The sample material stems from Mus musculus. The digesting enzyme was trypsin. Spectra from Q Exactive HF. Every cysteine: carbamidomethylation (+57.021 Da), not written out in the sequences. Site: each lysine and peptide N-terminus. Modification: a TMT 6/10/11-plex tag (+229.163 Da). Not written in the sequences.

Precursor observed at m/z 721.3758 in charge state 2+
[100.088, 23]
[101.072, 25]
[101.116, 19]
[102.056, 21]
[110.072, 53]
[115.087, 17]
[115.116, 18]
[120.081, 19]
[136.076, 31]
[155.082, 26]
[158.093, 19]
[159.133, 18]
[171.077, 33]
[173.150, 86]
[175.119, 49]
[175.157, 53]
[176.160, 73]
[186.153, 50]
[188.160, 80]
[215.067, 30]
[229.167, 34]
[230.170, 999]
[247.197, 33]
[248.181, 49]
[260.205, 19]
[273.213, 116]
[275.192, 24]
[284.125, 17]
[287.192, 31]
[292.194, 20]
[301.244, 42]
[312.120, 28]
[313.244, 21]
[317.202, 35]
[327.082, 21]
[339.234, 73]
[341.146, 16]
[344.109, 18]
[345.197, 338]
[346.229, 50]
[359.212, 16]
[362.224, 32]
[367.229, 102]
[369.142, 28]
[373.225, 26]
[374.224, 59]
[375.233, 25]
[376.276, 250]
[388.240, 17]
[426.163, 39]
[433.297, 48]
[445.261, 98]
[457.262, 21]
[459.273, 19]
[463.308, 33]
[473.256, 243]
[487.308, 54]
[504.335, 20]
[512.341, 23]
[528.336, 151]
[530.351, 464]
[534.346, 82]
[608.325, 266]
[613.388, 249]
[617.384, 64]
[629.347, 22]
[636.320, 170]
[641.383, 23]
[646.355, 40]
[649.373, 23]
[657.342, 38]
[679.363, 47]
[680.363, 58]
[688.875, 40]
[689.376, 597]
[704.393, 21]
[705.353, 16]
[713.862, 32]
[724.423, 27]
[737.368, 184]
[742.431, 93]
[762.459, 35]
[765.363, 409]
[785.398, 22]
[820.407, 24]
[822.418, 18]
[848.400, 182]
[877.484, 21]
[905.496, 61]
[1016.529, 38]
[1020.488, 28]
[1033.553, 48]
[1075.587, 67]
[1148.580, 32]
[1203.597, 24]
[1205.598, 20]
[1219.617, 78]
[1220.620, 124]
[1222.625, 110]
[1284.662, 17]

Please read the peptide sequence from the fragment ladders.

Neutral precursor mass: 1440.737 Da, from m/z 721.3758 at charge 2+.

The y ions, taken from the C-terminus, build up from water plus a proton (19.018):
y1 376.276: +357.258 = K(+229.16)
y2 433.297: +57.021 = G
y3 530.351: +97.054 = P
Difference between MH+ and the last y ion: 911.39 = residues not identified by this step

Reading the b ions from the N-terminus, with a proton (1.007) as the start:
b1 345.197: +344.190 = D with the terminal +229.16
b2 473.256: +128.059 = Q
b3 636.320: +163.064 = Y
b4 765.363: +129.043 = E

Across the two ladders, b 765.363 to the complement of y 530.351: 147.04 = M(+15.99)

Match = DQYEM[Oxidation]PGK, mass (calc.) = 1440.732 Da.

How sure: 0.99
Matched peaks: intact tag at 230.170; parent-CH4SO^2 at 689.376; y3 at 530.351; b4 at 765.363; b1 at 345.197; a3 at 608.325; y1 at 376.276; y4-CH4SO at 613.388; b2 at 473.256; a4 at 737.368; b5-CH4SO at 848.400; b3 at 636.320; a2 at 445.261; y5-CH4SO at 742.431; y6-CH4SO at 905.496; y2 at 433.297; y7-CH4SO at 1033.553; a1 at 317.202; imm. Y at 136.076; imm. Q at 101.072; y3-H2O at 512.341; imm. E at 102.056
Another precursor seems to contribute: HPTDLDASK, 2+, precursor 721.41. Ions: y2 at 463.308; y3 at 534.346; y4 at 649.373; y5 at 762.459; y6 at 877.484; y8 at 1075.587